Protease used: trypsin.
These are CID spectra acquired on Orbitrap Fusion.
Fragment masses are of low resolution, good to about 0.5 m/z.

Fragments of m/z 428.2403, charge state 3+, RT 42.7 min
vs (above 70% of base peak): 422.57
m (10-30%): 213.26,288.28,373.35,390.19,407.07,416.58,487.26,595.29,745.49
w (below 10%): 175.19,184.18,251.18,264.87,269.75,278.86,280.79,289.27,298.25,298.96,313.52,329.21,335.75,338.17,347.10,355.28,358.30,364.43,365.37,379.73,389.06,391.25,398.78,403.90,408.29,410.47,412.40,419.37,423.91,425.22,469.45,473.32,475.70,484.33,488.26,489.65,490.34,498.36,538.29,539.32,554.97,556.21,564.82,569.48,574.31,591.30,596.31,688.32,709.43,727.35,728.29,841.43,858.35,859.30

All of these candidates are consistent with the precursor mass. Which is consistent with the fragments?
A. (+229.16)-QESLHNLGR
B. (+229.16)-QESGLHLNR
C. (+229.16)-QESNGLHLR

C.

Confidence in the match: 99%
Assigned peaks: 422.57 [precursor-H2O³⁺], 745.49 [b5], 373.35 [b5²⁺], 487.26 [b2], 213.26 [y3²⁺], 595.29 [y5], 390.19 [y7-NH3²⁺ or y7-H2O²⁺], 288.28 [y2], 175.19 [y1], 398.78 [y7²⁺], 298.25 [y5²⁺], 498.36 [b7²⁺], 574.31 [b3], 538.29 [y4], 269.75 [y4²⁺], 355.28 [y6²⁺], 688.32 [b4], 358.30 [b1], 488.26 [b2 iso1], 858.35 [b6], 554.97 [b8²⁺], 556.21 [b3-H2O], 709.43 [y6], 596.31 [y5 iso1], 425.22 [y3], 859.30 [b6 iso1], 539.32 [y4 iso1]